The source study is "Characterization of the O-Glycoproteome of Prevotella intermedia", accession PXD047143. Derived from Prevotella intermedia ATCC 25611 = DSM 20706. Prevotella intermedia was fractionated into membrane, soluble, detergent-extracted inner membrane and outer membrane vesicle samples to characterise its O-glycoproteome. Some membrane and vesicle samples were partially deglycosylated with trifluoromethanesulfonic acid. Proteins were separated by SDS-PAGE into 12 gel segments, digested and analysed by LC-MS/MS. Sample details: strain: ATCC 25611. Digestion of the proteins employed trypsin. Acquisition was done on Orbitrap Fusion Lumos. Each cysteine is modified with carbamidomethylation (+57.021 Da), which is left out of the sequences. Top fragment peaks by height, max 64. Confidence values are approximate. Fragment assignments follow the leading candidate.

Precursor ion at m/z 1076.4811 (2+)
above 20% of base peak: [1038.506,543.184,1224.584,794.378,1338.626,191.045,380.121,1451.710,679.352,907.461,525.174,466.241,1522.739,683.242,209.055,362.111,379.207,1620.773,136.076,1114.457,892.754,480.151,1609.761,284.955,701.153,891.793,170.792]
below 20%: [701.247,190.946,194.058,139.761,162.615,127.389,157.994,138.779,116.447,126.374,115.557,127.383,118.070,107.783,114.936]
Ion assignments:
ion	m/z
imm. Y	136.076
b2-H2O	191.045
b2	209.055
b4-H2O	362.111
y3	379.207
b4	380.121
y4	466.241
b5-H2O	525.174
b5	543.184
y6	679.352
b7-H2O	683.242
b7	701.247
y7	794.378
y8	907.461
y9	1038.506
b10	1114.457
y10	1224.584
y11	1338.626
y12	1451.710
y13	1522.739
y14	1609.761
Plausible peptides: {"EGGNYSALNWMIDNVSFGR plus a sodium ion in place of a proton (+21.982 Da), site not determined": "90%"}